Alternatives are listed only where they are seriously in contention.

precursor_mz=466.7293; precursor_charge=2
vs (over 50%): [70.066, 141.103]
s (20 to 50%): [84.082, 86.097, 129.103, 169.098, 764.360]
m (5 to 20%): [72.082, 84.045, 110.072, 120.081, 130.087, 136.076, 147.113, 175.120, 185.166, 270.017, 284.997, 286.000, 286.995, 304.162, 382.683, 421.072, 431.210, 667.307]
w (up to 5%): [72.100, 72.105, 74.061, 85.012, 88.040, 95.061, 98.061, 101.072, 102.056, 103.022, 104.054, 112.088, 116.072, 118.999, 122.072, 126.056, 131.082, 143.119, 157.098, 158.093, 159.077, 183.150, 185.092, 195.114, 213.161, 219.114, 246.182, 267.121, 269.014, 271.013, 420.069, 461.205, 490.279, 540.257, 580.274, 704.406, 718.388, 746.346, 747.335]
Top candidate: APPSFEER (99%)
Calculated mass: 931.4399 Da
Mass error: +4.4 ppm
Bond coverage: 6 of 7
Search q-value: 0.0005
Neutral mass: 931.444 Da
Residues the ladder does not order: F5-E6
Explained peaks: 70.066 imm. P | 84.045 imm. E-H2O | 102.056 imm. E | 112.088 imm. R-NH3 | 120.081 imm. F | 141.103 a2 | 157.098 int PS-CO | 158.093 y1-NH3 | 169.098 b2 | 175.120 y1 | 185.092 int PS | 195.114 int PP | 304.162 y2 | 382.683 y6^2 | 431.210 y7^2 | 461.205 int PSFE | 580.274 y4 | 667.307 y5 | 746.346 y6-H2O | 747.335 y6-NH3 | 764.360 y6

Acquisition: Species in the dataset: Candidatus Kuenenia stuttgartensis and Candidatus Brocadia sapporoensis. Experimental condition: material: enrichment culture biomass. Proteins were proteolysed with trypsin. How were the spectra acquired? On Q Exactive, using HCD.